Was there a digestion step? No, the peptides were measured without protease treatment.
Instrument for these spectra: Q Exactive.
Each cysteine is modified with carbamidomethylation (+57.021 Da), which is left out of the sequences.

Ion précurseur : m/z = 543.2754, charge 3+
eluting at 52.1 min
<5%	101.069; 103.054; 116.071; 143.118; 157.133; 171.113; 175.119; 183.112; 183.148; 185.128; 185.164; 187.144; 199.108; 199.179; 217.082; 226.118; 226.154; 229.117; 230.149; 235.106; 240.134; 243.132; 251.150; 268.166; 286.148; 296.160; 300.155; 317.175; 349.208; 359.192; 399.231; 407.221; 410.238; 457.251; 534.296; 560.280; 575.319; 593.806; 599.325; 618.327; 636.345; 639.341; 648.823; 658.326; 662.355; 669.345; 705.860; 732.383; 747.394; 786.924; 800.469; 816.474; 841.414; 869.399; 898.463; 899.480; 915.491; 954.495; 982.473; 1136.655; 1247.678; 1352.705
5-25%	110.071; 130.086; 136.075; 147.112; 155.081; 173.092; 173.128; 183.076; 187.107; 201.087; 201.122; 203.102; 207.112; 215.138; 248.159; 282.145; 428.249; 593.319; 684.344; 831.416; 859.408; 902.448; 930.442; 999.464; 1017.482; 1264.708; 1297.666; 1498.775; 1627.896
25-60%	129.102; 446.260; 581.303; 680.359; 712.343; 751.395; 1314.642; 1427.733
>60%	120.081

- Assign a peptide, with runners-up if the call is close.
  {"EALERMFASFPTTK": "secure"}

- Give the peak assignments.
  147.112 [y1], 248.159 [y2], 349.208 [y3], 446.260 [y4], 680.359 [y6], 751.395 [y7], 898.463 [y8], 1314.642 [y11], 1427.733 [y12], 1498.775 [y13], 201.087 [b2], 129.102 [y1-H2O], 130.086 [y1-NH3], 230.149 [y2-H2O], 116.071 [y2-NH3++], 428.249 [y4-H2O], 575.319 [y5-H2O], 662.355 [y6-H2O], 648.823 [y11-H2O++], 705.860 [y12-NH3++], 183.076 [b2-H2O], 296.160 [b3-H2O], 581.303 [b5-H2O], 712.343 [b6-H2O], 859.408 [b7-H2O], 930.442 [b8-H2O], 1017.482 [b9-H2O], 173.092 [a2], 157.133 [internal AL-CO], 171.113 [internal PT-CO], 185.128 [internal AL], 199.108 [internal PT], 203.102 [internal TT], 207.112 [internal SF-CO], 215.138 [internal LE-CO], 235.106 [internal SF], 243.132 [internal LE], 282.145 [internal PTT-H2O], 286.148 [internal ER], 300.155 [internal PTT], 399.231 [internal LER], 120.081 [F immonium]

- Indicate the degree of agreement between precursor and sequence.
  theoretical_mz=543.2765; error=-2.0 ppm.

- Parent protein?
  Hemoglobin subunit alpha (Hba, P01942), residues 28 to 41; the same sequence is also encoded elsewhere (other genes: 7).